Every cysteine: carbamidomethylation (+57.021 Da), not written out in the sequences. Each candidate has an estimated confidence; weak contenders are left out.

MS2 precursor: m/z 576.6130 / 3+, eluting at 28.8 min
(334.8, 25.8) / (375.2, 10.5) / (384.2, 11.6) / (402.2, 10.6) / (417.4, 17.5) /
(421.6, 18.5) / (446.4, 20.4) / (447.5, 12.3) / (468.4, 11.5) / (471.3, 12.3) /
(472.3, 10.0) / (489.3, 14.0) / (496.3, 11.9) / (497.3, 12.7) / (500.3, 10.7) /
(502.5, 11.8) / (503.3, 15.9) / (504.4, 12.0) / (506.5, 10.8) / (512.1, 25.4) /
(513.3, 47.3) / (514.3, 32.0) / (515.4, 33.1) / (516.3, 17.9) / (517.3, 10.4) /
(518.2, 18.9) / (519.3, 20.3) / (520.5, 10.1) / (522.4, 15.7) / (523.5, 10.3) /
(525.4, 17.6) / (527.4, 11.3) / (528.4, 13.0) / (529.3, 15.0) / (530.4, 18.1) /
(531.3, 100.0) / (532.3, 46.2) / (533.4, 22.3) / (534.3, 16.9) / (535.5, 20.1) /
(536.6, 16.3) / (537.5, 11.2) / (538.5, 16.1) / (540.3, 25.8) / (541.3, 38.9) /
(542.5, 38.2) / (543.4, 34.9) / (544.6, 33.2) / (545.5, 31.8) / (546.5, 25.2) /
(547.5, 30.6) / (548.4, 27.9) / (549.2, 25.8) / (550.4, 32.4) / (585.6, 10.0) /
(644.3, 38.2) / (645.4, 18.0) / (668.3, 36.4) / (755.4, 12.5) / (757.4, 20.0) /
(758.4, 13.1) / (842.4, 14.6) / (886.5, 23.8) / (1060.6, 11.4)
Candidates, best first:
* RLNMELESSHNNQR, secure, 99%
PTMs: none
Chemical formula: C68H114N26O25S
Mass error: +0.1 ppm
Matched intensity: 36%
Bond coverage: 9 of 13
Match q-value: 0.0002
From protein: Kinetoplast DNA-associated protein (TCDM_06077, V5BCP2)
Location: 197-210
Peak annotations: 417.4 = y(3) +NQR; 531.3 = y(4) +N; 668.3 = y(5) +H; 334.8 = y(5)(2+); 755.4 = y(6) +S; 842.4 = y(7) +S; 421.6 = y(7)(2+); 384.2 = b(3) +RLN; 515.4 = b(4) +M; 644.3 = b(5) +E; 757.4 = b(6) +L; 886.5 = b(7) +E; 1060.6 = b(9) +SS; 513.3 = y(4)-H2O; 497.3 = b(4)-H2O; 532.3 = y(4) M+1; 645.4 = b(5) M+1

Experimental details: The sample analysed here came from Trypanosoma cruzi Dm28c. Sample details: strain: Dm28c; genotype: wild type. Enzymatic digestion was performed using trypsin. Instrument used: LTQ Orbitrap XL ETD. Low-resolution MS/MS; allow 0.5 m/z on fragment masses.